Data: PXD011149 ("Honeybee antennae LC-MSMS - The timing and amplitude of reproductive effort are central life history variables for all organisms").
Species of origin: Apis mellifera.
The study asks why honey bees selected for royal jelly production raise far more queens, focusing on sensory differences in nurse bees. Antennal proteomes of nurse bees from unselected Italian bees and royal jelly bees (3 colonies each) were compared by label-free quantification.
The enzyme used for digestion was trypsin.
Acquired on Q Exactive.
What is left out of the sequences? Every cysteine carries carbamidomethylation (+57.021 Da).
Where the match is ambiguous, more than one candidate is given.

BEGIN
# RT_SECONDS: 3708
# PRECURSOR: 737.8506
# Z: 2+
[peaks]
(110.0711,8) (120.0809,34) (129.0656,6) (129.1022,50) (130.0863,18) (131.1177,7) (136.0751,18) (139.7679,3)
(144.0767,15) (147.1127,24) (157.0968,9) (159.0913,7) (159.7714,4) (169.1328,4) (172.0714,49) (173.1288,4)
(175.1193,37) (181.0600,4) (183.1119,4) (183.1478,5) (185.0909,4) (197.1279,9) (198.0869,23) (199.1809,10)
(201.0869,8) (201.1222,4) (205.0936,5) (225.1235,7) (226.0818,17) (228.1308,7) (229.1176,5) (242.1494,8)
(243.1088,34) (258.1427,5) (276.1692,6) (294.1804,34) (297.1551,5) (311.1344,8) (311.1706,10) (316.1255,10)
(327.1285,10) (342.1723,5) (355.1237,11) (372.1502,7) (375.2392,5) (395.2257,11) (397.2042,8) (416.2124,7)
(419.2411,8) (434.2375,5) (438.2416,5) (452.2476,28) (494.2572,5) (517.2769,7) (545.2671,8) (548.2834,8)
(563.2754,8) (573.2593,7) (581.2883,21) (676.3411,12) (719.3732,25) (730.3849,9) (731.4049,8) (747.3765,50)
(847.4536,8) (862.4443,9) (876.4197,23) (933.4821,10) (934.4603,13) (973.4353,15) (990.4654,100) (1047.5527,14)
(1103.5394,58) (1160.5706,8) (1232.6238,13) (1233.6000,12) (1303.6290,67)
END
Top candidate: [+43.0058]-QAELNEAQEMIR
Certainty: strong
Other contenders: nothing close
Bonds covered: 10 of 11
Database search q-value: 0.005
Protein match: Moesin/ezrin/radixin homolog 1 (LOC412799, A0A7M7LRJ2)
Position in protein: 367-378
Taxon: Apis mellifera
Measured neutral mass: 1473.687 Da
Stretches of unproven order: M10-I11
Peak labels: 175.12 [y1] | 419.24 [y3] | 548.28 [y4] | 676.34 [y5] | 747.38 [y6] | 876.42 [y7] | 990.47 [y8] | 1103.54 [y9] | 1303.63 [y11] | 172.07 [b1] | 243.11 [b2] | 372.15 [b3] | 973.44 [y8-NH3] | 226.08 [b2-NH3] | 355.12 [b3-NH3] | 144.08 [a1] | 201.09 [int(AE)]